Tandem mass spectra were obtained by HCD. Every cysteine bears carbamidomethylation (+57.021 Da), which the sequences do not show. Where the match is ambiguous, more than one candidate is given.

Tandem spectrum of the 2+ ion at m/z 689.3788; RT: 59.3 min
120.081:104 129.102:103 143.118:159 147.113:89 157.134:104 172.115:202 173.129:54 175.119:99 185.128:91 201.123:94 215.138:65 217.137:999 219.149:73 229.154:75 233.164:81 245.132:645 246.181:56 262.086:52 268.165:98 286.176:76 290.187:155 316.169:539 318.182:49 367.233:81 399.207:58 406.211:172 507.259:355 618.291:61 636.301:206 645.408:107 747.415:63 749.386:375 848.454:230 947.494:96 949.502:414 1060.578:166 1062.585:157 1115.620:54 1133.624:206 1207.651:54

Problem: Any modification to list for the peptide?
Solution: Nope.

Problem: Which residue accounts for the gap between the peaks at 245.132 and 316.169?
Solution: A gap of 71.037 fits alanine (A), residue mass 71.037.

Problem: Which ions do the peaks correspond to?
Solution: 129.102 -> y1-18; 147.113 -> y1; 157.134 -> int. LA-28; 173.129 -> int. TV-28; 185.128 -> int. LA; 201.123 -> int. TV; 215.138 -> int. LT; 217.137 -> a2; 229.154 -> y2-17; 245.132 -> b2; 246.181 -> y2; 262.086 -> int. TC; 268.165 -> int. ALT-18; 286.176 -> int. ALT; 316.169 -> b3; 406.211 -> y3; 507.259 -> y4; 618.291 -> y5-18; 636.301 -> y5; 749.386 -> y6; 848.454 -> y7; 949.502 -> y8; 1062.585 -> y9; 1115.620 -> y10-18; 1133.624 -> y10

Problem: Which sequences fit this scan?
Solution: MLALTVLETCVK (confidence 0.99)

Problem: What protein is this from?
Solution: TOM1-like protein 2 (TOM1L2, Q6ZVM7), residues 68 to 79 (other genes whose proteins hold it: 1).

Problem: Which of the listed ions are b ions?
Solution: b2 and b3.

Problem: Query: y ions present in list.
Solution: y1, y2, y3, y4, y5, y6, y7, y8, y9 and y10.

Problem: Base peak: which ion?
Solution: m/z 217.137 represents a2, namely the first 2 residues (ML), charge 1+, minus CO.